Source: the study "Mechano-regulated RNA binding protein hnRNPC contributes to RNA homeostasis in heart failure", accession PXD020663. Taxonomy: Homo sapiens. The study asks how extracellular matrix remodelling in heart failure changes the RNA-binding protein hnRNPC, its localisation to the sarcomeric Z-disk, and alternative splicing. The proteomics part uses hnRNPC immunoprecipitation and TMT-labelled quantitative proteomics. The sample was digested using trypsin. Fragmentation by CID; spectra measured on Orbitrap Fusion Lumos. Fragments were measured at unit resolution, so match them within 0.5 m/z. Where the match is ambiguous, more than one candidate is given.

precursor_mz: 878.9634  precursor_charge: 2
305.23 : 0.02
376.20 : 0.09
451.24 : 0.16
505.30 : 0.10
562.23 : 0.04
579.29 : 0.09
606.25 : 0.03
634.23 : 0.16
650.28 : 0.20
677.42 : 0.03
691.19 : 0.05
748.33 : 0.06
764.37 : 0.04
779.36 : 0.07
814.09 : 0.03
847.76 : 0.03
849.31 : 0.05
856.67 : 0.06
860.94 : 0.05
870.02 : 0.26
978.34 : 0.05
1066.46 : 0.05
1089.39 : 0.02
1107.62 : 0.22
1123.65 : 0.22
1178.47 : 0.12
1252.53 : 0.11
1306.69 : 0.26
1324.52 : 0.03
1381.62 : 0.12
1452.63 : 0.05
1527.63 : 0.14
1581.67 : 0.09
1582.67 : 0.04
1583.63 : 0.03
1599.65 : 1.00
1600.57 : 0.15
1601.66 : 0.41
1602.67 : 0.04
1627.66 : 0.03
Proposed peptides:
1. [TMTpro]-AEEGGETEAQK[TMTpro] (confidence 99%)
PTMs: a TMTpro tag on the N-terminus and a TMTpro tag on K11; Monoisotopic mass: 1755.9136 Da; Error: -0.8 ppm; Backbone bonds with an ion: 9 of 10; Precursor neutral mass: 1755.912 Da; Residues whose order the peaks leave open: E6-T7
Peaks accounted for:
- prec-H2O(2+), 870.02
- b10, 1306.69
- b8, 1107.62
- y8, 1123.65
- y3, 650.28
- y1, 451.24
- b3, 634.23
- y10, 1381.62
- b9, 1178.47
- y9, 1252.53
- b2 or y6(2+), 505.30
- b1, 376.20
- y2, 579.29
- y4, 779.36
- b5, 748.33
- y7, 1066.46
- b7, 978.34
- a6, 849.31
- a3, 606.25
- b8-H2O, 1089.39